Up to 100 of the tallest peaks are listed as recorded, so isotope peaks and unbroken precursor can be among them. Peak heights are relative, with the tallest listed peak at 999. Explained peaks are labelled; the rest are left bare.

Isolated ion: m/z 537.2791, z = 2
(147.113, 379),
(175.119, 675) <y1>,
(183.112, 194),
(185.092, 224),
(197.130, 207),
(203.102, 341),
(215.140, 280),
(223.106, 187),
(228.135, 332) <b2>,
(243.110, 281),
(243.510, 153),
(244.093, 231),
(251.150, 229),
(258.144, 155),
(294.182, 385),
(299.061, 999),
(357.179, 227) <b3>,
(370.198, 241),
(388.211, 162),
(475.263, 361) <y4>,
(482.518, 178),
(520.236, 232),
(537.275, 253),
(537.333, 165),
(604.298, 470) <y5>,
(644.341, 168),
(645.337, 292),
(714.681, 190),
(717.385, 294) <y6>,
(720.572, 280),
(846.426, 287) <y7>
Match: LNELEAQTR - 90%
Error: -7.1 ppm
Bonds covered: 5 of 8
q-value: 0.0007
Precursor neutral mass: 1072.544 Da

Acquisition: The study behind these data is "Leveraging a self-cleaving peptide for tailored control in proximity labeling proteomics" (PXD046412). In terms of species, the sample is from Homo sapiens. The sample: material: cells; extract: streptavidin pull-down of biotinylated proteins. Proteolysis: trypsin. Run on Q Exactive HF. Fragment m/z values are singly charged equivalents where a charge could be assigned, and as recorded otherwise.